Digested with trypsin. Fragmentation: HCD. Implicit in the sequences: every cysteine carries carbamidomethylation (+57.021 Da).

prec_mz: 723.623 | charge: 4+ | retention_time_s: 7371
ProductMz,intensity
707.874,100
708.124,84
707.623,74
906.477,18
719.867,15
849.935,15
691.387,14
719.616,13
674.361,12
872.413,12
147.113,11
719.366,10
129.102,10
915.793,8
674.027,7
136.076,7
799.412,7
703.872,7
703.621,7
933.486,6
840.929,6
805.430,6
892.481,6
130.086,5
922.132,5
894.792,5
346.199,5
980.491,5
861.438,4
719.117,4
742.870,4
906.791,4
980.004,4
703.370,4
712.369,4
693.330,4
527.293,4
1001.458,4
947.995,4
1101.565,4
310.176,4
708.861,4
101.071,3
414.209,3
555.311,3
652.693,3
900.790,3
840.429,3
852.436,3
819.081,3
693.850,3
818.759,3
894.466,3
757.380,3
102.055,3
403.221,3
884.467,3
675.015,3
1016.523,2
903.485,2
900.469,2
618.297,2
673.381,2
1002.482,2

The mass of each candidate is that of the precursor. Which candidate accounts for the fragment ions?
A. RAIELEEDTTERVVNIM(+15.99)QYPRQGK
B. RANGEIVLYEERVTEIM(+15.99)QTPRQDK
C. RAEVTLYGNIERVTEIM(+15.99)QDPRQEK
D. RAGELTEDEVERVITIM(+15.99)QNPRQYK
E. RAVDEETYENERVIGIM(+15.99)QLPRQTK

D: RAGELTEDEVERVITIM(+15.99)QNPRQYK.

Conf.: confident
Matched peaks:
| m/z | ion |
|---|---|
| 101.071 | immonium Q |
| 102.055 | immonium E |
| 129.102 | y1-H2O |
| 130.086 | y1-NH3 |
| 136.076 | immonium Y |
| 147.113 | y1 |
| 310.176 | y2 |
| 346.199 | y5^2+ |
| 403.221 | y6^2+ |
| 414.209 | b4 |
| 527.293 | b5 |
| 674.027 | y16^3+ |
| 674.361 | y5-NH3 |
| 691.387 | y5 |
| 693.330 | b12^2+ |
| 707.623 | prec-CH4SO^4+ |
| 707.874 | prec-CH4SO^4+ M+1 |
| 708.124 | prec-CH4SO^4+ M+2 |
| 712.369 | y17^3+ |
| 719.117 | prec-H2O^4+ |
| 719.366 | prec-NH3^4+ |
| 719.616 | prec-NH3^4+ M+1 |
| 719.867 | prec-NH3^4+ M+2 |
| 742.870 | b13^2+ |
| 757.380 | b7 |
| 799.412 | b14^2+ |
| 805.430 | y6 |
| 818.759 | b21^3+ |
| 840.929 | b15-H2O^2+ |
| 849.935 | b15^2+ |
| 861.438 | b22^3+ |
| 872.413 | b8 |
| 906.477 | b16^2+ |
| 915.793 | b23^3+ |
| 933.486 | y7 |
| 980.004 | b17^2+ |
| 1001.458 | b9 |
| 1016.523 | y8-CH4SO |